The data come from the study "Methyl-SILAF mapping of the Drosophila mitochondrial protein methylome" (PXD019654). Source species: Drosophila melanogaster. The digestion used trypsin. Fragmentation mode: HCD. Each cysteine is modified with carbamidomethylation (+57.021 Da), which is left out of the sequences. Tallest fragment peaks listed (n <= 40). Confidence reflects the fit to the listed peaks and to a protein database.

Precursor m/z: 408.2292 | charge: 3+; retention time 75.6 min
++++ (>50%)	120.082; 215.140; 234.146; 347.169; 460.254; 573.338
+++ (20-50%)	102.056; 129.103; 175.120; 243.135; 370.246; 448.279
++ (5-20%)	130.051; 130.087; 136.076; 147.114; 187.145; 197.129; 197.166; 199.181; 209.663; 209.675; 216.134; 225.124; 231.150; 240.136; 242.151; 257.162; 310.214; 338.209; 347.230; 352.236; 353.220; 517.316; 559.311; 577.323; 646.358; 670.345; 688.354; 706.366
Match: KQLFEETISK
Certainty: confident, 99%
Could also be: nothing close
Elemental formula: C55H91N13O18; Mass error: +4.3 ppm; Bonds covered: 8 of 9; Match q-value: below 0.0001; Protein: Dehydrogenase/reductase 4 (Dhrs4, Q9VRJ4); Protein positions: 136-145; Organism: Drosophila melanogaster
Assigned peaks: 147.114 y1, 234.146 y2, 347.230 y3, 448.279 y4, 577.323 y5, 706.366 y6, 257.162 b2, 370.246 b3, 517.316 b4, 646.358 b5, 129.103 y1-H2O, 130.087 y1-NH3, 216.134 y2-H2O, 559.311 y5-H2O, 688.354 y6-H2O, 240.136 b2-NH3, 352.236 b3-H2O, 353.220 b3-NH3, 102.056 imm. E, 120.082 imm. F